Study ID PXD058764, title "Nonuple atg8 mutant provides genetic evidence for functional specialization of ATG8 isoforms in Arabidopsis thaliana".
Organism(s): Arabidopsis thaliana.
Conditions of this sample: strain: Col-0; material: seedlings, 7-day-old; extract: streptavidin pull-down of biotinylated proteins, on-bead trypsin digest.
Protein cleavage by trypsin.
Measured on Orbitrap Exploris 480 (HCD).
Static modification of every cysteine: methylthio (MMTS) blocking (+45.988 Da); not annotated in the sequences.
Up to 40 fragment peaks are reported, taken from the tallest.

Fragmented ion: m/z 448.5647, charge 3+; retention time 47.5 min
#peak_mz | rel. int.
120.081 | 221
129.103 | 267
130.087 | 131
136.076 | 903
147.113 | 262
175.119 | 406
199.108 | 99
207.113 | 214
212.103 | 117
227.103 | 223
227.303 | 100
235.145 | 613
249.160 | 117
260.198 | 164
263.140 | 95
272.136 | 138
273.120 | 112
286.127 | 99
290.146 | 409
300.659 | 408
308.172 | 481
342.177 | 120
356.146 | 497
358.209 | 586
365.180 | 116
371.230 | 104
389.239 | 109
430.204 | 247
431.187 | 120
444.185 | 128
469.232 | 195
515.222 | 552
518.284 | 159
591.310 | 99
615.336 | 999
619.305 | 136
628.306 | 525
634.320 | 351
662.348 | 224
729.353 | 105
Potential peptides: {"AN(deam)RGDLTPEELK": "probable, 95%"}
Elemental formula: C56H94N16O22 | Calculated mass: 1342.6729 Da | Precursor error: -0.4 ppm | Matched intensity: 44% | Backbone bonds with an ion: 7 of 11 | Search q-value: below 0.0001 | Residues whose order the peaks leave open: A1-D5
Ions assigned: 129.103: y1-H2O, 130.087: y1-NH3, 147.113: y1, 260.198: y2, 308.172: y5++, 356.146: internal PEE, 365.180: b7++, 371.230: y3-H2O, 389.239: y3, 444.185: internal N(deam)RGD, 469.232: internal PEEL, 515.222: b5, 518.284: y4, 615.336: y5, 628.306: b6, 729.353: b7